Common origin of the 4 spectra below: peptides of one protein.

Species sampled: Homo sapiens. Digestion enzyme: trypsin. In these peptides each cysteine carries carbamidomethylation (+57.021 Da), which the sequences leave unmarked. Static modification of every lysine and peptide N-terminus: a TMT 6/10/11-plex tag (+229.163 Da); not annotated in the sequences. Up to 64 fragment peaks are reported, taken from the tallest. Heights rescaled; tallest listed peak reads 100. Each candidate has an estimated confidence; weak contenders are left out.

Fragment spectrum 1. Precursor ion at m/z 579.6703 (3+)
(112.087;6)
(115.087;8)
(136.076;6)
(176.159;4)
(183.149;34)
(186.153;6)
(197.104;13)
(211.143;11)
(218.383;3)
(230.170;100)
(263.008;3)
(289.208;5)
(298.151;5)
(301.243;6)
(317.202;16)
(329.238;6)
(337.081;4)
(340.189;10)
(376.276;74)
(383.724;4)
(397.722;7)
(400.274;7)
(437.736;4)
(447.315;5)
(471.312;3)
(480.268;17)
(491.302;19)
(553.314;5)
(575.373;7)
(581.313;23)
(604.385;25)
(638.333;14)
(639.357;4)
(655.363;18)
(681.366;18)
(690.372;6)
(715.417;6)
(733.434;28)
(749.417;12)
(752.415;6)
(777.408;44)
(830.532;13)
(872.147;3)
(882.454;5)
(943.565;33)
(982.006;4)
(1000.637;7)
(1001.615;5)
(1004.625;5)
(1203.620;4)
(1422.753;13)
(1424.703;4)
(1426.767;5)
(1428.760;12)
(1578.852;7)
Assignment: SYTGRPIELDK (confidence 0.99)
Labelled peaks: 230.170 -> cleaved tag | 376.276 -> y_1 | 777.408 -> b_5-NH3 | 183.149 -> PI-CO internal | 943.565 -> y_6 | 733.434 -> y_4 | 604.385 -> y_3 | 581.313 -> b_3 | 491.302 -> y_2 | 681.366 -> b_10^2 | 480.268 -> b_2 | 317.202 -> b_1 | 638.333 -> b_4 | 211.143 -> PI internal | 340.189 -> PIE internal | 397.722 -> b_5^2 | 112.087 -> Imm-R-NH3 | 136.076 -> Imm-Y | 715.417 -> y_4-H2O | 553.314 -> a_3 | 289.208 -> a_1 | 437.736 -> b_6-NH3^2

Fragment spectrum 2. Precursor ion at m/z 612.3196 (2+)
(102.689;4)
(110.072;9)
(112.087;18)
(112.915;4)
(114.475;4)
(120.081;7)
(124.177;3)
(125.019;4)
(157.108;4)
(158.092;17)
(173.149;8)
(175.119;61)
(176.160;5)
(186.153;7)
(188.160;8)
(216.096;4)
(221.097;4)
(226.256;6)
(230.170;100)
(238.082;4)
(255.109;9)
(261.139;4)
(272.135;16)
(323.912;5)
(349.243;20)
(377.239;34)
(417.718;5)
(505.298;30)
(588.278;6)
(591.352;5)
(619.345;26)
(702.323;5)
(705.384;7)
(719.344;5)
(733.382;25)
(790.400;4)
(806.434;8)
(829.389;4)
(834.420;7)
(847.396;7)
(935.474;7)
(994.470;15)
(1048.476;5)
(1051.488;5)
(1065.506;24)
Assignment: FQNNTTNR (confidence 0.99)
Labelled peaks: 230.170 -> cleaved tag | 175.119 -> y_1 | 377.239 -> b_1 | 505.298 -> b_2 | 619.345 -> b_3 | 733.382 -> b_4 | 349.243 -> a_1 | 112.087 -> Imm-R-NH3 | 158.092 -> y_1-NH3 | 272.135 -> y_2-NH3 | 120.081 -> Imm-F | 705.384 -> a_4 | 847.396 -> y_7 | 935.474 -> b_6 | 588.278 -> y_5-NH3 | 702.323 -> y_6-NH3 | 719.344 -> y_6 | 591.352 -> a_3 | 829.389 -> y_7-H2O | 157.108 -> y_1-H2O | 216.096 -> NT internal

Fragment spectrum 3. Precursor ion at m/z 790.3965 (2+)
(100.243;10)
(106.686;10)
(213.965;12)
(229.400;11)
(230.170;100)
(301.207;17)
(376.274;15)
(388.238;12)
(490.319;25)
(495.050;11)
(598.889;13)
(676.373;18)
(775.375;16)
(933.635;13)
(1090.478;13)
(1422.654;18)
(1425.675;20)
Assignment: ASEEEEGEGGK (confidence 0.99)
Labelled peaks: 230.170 -> cleaved tag | 490.319 -> y_3 | 676.373 -> y_5 | 301.207 -> b_1 | 775.375 -> b_5 | 376.274 -> y_1 | 1090.478 -> b_8 | 388.238 -> b_2

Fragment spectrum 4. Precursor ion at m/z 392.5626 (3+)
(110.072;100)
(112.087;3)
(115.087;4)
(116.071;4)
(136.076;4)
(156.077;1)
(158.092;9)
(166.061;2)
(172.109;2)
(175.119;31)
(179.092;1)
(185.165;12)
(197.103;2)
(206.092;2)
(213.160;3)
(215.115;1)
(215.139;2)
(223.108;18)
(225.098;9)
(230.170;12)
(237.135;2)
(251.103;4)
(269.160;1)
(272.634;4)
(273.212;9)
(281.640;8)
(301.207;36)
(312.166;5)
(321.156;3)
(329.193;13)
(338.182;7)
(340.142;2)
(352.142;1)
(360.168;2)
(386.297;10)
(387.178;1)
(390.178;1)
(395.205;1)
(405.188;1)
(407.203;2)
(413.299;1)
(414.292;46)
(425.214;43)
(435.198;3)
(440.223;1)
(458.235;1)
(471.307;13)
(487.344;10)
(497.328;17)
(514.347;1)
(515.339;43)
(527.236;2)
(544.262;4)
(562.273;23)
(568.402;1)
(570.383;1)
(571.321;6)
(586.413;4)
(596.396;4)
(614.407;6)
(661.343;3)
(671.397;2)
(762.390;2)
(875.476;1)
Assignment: ALTVHSYR (confidence 0.99)
Labelled peaks: 110.072 -> Imm-H | 414.292 -> b_2 | 425.214 -> y_3 | 515.339 -> b_3 | 301.207 -> b_1 | 175.119 -> y_1 | 562.273 -> y_4 | 223.108 -> SY-CO internal | 497.328 -> b_3-H2O | 230.170 -> cleaved tag | 487.344 -> a_3 | 386.297 -> a_2 | 273.212 -> a_1 | 225.098 -> HS internal | 158.092 -> y_1-NH3 | 281.640 -> y_4^2 | 338.182 -> y_2 | 614.407 -> b_4 | 544.262 -> y_4-H2O | 596.396 -> b_4-H2O | 251.103 -> SY internal | 136.076 -> Imm-Y | 586.413 -> a_4 | 272.634 -> y_4-H2O^2 | 112.087 -> Imm-R-NH3 | 321.156 -> y_2-NH3 | 661.343 -> y_5 | 407.203 -> y_3-H2O | 762.390 -> y_6 | 237.135 -> VH internal | 215.139 -> LT internal | 197.103 -> HS-CO internal | 875.476 -> y_7

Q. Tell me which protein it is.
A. Serine/threonine-protein kinase D2 (PRKD2, Q9BZL6).

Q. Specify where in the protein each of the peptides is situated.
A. ALTVHSYR (140-147), SYTGRPIELDK (245-255), ASEEEEGEGGK (361-371), FQNNTTNR (429-436).

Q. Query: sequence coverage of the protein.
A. 38 of 878 residues (4%).